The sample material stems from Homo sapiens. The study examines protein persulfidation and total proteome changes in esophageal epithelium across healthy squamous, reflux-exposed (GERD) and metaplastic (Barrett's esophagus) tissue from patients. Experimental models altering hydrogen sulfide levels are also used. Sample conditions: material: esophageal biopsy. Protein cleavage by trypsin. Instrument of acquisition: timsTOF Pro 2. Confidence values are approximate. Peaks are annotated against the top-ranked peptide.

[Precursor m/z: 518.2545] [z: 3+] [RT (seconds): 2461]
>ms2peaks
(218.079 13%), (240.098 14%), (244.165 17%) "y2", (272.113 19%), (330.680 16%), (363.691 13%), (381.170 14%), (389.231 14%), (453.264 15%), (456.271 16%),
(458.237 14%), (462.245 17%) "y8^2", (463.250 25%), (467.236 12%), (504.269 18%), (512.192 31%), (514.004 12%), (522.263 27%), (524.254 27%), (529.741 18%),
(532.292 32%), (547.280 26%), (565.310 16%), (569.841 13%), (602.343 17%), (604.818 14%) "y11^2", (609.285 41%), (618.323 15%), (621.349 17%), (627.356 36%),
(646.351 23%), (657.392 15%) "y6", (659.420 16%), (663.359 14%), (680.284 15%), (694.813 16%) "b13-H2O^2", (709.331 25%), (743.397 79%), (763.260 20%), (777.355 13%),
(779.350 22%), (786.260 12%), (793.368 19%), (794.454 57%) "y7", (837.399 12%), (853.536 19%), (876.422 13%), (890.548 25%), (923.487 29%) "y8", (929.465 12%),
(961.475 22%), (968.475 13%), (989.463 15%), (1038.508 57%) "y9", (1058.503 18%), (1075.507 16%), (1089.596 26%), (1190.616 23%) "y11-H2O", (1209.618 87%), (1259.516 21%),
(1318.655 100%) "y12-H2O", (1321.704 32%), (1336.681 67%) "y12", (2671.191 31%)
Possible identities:
  SEQGLDEHINVSPK (99%)
PTMs: none
Chemical formula: C65H105N19O25
Calculated mass: 1551.7529 Da
Mass error: -7.2 ppm
Intensity explained: 26%
Protein: Sciellin (SCEL, O95171)
Position in protein: 464-477
Measured neutral mass: 1551.742 Da
Specificity: one end was not made by the enzyme